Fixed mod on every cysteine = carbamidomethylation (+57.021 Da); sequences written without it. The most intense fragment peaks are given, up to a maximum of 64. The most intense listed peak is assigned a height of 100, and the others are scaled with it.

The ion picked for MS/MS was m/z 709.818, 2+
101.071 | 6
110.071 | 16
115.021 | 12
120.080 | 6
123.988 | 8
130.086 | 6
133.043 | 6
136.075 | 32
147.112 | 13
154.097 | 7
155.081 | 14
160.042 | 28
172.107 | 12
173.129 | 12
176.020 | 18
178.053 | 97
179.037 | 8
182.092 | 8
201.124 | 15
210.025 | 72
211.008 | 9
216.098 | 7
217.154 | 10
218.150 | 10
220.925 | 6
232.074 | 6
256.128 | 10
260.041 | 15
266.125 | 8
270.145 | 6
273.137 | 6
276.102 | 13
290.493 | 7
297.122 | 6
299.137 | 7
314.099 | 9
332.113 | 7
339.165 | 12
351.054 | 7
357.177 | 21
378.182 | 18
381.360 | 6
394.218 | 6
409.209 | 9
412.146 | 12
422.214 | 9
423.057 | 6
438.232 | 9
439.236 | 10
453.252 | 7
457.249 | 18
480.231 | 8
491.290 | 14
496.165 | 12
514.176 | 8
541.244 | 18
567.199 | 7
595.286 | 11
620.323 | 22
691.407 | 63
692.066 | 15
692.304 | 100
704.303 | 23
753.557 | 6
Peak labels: a1 101.071, y1-NH3 130.086, C(cam) immonium 133.043, Y immonium 136.075, y1 147.112, a2 172.107, b2-H2O 182.092, y2-NH3 201.124, y2 218.150, b3-H2O 297.122, y3 378.182, b4-H2O 412.146, b5-NH3 514.176, y4 541.244, y5 704.303
Sequence: QADDTAIYYCAK - 0.90
Formula: C61H91N15O22S
Theoretical neutral mass: 1417.6184 Da
Bonds covered: 5 of 11
Observed mass: 1417.621 Da
Termini: one end was not made by the enzyme
Order not shown by the fragments: Q1-I7

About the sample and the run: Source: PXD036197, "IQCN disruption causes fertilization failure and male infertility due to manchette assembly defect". The analysed material came from Mus musculus. Experimental condition: strain: C57BL/6J; material: testis; time: 8 weeks of age; extract: calmodulin immunoprecipitation eluate. Proteins were cut into peptides with trypsin. Note that the instrument was Q Exactive HF. The software merged each recognised isotope cluster into one peak at charge 1.